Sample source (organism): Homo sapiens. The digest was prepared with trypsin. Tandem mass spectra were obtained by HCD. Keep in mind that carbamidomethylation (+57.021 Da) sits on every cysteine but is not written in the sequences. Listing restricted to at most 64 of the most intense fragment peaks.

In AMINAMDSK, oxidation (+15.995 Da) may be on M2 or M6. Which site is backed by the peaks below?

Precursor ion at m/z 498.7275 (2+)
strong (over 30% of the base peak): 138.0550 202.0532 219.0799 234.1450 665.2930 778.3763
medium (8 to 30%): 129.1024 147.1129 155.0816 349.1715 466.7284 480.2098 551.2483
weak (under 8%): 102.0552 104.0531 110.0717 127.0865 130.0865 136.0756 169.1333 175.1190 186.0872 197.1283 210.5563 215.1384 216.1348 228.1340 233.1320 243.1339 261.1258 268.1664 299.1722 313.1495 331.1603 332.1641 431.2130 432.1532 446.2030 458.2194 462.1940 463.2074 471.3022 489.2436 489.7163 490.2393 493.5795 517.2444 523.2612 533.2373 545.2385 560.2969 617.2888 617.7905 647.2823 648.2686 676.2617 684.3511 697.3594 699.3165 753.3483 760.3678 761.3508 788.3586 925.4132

The peptide is AM[+15.9949]INAMDSK; the site is M2. Putting the modification on M2 matches b2 at 219.0799, y6 at 665.2930 and y7 at 778.3763; putting it on M6 does not.

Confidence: 99%
Interpreted peaks: 104.05 = imm M | 129.10 = y1-H2O | 130.09 = y1-NH3 | 147.11 = y1 | 155.08 = b2-CH4SO | 186.09 = NA internal | 216.13 = y2-H2O | 219.08 = b2 | 228.13 = IN internal | 233.13 = M[+15.9949]I-CO internal | 234.15 = y2 | 261.13 = M[+15.9949]I internal | 268.17 = b3-CH4SO | 299.17 = INA internal | 331.16 = y3-H2O | 332.16 = b3 | 349.17 = y3 | 431.21 = y8-CH4SO(2+) | 432.15 = NAMD internal | 446.20 = b4 | 463.21 = y8(2+) | 466.73 = parent-CH4SO(2+) | 480.21 = y4 | 517.24 = b5 | 533.24 = y5-H2O | 551.25 = y5 | 647.28 = y6-H2O | 648.27 = y6-NH3 | 665.29 = y6 | 699.32 = b7-CH4SO | 760.37 = y7-H2O | 761.35 = y7-NH3 | 778.38 = y7 | 925.41 = y8